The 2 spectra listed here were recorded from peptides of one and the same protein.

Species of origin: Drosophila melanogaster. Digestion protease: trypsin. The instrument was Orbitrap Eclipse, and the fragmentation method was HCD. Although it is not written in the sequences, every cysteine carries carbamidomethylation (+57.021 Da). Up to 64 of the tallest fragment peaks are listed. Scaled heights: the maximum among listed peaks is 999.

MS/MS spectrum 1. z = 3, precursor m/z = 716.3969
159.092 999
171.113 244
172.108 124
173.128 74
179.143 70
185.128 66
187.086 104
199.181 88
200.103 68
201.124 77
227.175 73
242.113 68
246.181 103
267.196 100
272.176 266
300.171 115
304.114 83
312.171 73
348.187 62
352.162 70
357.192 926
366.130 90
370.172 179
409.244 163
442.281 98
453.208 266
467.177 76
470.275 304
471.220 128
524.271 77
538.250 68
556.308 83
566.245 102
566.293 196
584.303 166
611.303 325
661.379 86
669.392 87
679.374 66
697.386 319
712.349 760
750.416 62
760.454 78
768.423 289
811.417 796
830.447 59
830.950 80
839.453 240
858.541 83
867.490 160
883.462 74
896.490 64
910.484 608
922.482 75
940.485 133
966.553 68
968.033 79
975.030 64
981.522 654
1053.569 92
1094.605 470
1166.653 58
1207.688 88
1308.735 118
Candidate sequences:
- AVWLPGSQTLLAVVTSDYVK	99%
Peak identities: 159.092 imm. W | 171.113 b2 | 173.128 internal VT-CO | 185.128 internal LA | 199.181 internal LL-CO | 201.124 internal VT | 227.175 internal LL | 242.113 internal PGS | 246.181 y2 | 272.176 internal WL-CO | 300.171 internal WL | 304.114 internal TSD | 357.192 b3 | 366.130 internal SDY | 370.172 internal PGSQ | 409.244 y3 | 442.281 a4 | 467.177 internal TSDY | 470.275 b4 | 471.220 internal PGSQT | 524.271 y4 | 584.303 internal PGSQTL | 611.303 y5 | 712.349 y6 | 811.417 y7 | 830.447 y16-H2O 2+ | 830.950 y16-H2O 2+ 13C | 910.484 y8 | 922.482 b9-H2O | 940.485 b9 | 981.522 y9 | 1053.569 b10 | 1094.605 y10 | 1166.653 b11 | 1207.688 y11 | 1308.735 y12

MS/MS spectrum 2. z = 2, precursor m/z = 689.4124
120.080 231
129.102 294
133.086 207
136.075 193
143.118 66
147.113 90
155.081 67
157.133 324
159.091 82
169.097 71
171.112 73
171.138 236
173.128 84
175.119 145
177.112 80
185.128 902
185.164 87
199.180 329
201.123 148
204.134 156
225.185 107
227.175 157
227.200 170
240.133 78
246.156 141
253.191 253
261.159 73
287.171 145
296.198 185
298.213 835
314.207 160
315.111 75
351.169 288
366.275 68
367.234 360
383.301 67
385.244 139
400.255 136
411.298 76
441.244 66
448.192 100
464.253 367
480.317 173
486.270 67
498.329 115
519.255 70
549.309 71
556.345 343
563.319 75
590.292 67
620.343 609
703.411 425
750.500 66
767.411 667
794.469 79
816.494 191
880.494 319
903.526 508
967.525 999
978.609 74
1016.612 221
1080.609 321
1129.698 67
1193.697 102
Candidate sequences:
- LALLSLFGVLM[Oxidation]GK	99%
Peak identities: 120.080 imm. F | 129.102 y1-H2O | 147.113 y1 | 157.133 a2 | 173.128 internal LS-CO | 185.128 b2 | 199.180 internal LL-CO | 201.123 internal LS | 204.134 y2 | 227.175 internal LL | 261.159 internal LF | 287.171 y3-CH4SO | 296.198 internal LLS-H2O | 298.213 b3 | 314.207 internal LLS | 351.169 y3 | 383.301 a4 | 385.244 internal ALLS | 400.255 y4-CH4SO | 411.298 b4 | 464.253 y4 | 480.317 b5-H2O | 498.329 b5 | 556.345 y6-CH4SO | 563.319 y5 | 620.343 y6 | 703.411 y7-CH4SO | 767.411 y7 | 816.494 y8-CH4SO | 880.494 y8 | 903.526 y9-CH4SO | 967.525 y9 | 1016.612 y10-CH4SO | 1080.609 y10 | 1129.698 y11-CH4SO | 1193.697 y11

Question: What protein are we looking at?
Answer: Protein purity of essence (poe, Q9VLT5).